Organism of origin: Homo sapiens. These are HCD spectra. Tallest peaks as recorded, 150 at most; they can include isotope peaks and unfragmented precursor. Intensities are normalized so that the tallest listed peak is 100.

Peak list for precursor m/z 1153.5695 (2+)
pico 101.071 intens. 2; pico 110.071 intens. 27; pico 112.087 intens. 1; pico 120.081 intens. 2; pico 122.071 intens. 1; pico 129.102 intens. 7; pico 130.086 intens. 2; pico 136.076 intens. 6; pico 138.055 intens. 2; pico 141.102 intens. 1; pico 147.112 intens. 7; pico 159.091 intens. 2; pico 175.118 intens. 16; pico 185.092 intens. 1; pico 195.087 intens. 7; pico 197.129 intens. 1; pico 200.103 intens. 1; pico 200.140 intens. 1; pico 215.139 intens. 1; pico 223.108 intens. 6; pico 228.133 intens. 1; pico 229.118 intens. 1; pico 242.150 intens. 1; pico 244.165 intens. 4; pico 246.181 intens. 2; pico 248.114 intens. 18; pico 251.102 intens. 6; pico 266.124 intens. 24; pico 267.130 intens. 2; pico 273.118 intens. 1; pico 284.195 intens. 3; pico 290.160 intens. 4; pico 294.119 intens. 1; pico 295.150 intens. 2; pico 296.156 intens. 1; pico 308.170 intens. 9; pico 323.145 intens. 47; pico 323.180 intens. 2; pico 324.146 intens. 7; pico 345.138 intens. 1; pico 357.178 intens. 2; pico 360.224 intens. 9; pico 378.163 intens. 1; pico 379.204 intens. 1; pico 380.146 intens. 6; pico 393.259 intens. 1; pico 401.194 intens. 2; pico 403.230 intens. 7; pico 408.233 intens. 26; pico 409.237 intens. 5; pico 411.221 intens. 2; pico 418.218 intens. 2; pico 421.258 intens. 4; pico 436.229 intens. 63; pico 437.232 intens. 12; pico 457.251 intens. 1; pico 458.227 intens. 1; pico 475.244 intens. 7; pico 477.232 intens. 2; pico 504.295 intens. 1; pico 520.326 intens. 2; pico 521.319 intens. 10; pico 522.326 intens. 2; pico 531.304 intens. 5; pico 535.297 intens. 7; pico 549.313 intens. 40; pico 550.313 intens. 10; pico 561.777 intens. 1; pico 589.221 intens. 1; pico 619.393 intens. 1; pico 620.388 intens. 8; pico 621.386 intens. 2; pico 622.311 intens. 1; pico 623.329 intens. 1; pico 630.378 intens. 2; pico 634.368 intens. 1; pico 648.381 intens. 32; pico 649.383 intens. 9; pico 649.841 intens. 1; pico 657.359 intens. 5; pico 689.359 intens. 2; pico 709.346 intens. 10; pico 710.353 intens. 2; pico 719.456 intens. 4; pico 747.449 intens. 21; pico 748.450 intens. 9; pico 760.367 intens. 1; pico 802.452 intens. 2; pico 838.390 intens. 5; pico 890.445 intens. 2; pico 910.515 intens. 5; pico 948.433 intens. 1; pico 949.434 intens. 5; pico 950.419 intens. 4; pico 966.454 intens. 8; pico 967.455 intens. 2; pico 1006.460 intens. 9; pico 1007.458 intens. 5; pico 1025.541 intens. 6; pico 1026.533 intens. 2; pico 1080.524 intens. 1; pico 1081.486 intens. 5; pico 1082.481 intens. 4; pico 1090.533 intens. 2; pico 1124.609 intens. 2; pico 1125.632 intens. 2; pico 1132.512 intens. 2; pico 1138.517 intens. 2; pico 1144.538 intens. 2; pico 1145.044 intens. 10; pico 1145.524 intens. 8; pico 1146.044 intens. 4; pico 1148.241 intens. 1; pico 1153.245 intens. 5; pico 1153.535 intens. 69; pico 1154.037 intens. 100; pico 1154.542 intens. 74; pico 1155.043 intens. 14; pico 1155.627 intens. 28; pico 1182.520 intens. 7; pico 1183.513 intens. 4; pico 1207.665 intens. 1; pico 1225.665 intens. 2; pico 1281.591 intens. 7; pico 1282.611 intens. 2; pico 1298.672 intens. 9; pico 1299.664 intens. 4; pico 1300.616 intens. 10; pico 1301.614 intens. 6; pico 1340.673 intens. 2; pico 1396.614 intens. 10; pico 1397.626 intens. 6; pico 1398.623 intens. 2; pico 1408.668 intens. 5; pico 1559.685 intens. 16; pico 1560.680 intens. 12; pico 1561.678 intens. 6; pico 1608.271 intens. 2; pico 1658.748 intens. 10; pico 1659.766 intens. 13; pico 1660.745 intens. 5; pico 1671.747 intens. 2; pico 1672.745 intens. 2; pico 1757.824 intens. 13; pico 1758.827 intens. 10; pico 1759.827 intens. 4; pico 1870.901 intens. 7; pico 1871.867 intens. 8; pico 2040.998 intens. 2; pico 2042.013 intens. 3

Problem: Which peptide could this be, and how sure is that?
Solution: GAHGIIVVYDVTDQESFN[+0.9840]NVK
P(correct): 98%
Close rivals: none

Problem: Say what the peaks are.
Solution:
  147.112 y1
  246.181 y2
  360.224 y3
  475.244 y4
  622.311 y5
  709.346 y6
  838.390 y7
  966.454 y8
  1081.486 y9
  1182.520 y10
  1281.591 y11
  1396.614 y12
  1559.685 y13
  1658.748 y14
  1757.824 y15
  1870.901 y16
  2040.998 y18
  266.124 b3
  323.145 b4
  436.229 b5
  549.313 b6
  648.381 b7
  747.449 b8
  910.515 b9
  1025.541 b10
  1124.609 b11
  1225.665 b12
  1340.673 b13
  1080.524 b20²⁺
  129.102 y1-H2O
  130.086 y1-NH3
  458.227 y4-NH3
  948.433 y8-H2O
  949.434 y8-NH3
  248.114 b3-H2O
  418.218 b5-H2O
  531.304 b6-H2O
  630.378 b7-H2O
  101.071 a2
  295.150 a4
  408.233 a5
  521.319 a6
  620.388 a7
  719.456 a8
  1145.044 prec-NH3²⁺
  195.087 int. HG
  284.195 int. GII
  308.170 int. HGI
  345.138 int. TDQ
  378.163 int. VYD
  421.258 int. HGII
  477.232 int. VVYD
  110.071 H immonium
  120.081 F immonium
  136.076 Y immonium
  267.130 b3 13C
  324.146 b4 13C
  409.237 a5 13C
  437.232 b5 13C
  522.326 a6 13C
  550.313 b6 13C
  621.386 a7 13C
  649.383 b7 13C
  710.353 y6 13C
  748.450 b8 13C
  967.455 y8 13C
  1082.481 y9 13C
  1183.513 y10 13C
  1397.626 y12 13C
  1398.623 y12 13C2
  1560.680 y13 13C
  1561.678 y13 13C2
  1758.827 y15 13C
  1759.827 y15 13C2
  2042.013 y18 13C

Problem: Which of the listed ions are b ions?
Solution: b3, b4, b5, b6, b7, b8, b9, b10, b11, b12, b13 and b20.

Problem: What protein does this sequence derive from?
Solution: Ras-related protein Rab-1A (RAB1A, P62820), residues 83 to 103.

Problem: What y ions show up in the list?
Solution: y1, y2, y3, y4, y5, y6, y7, y8, y9, y10, y11, y12, y13, y14, y15, y16 and y18.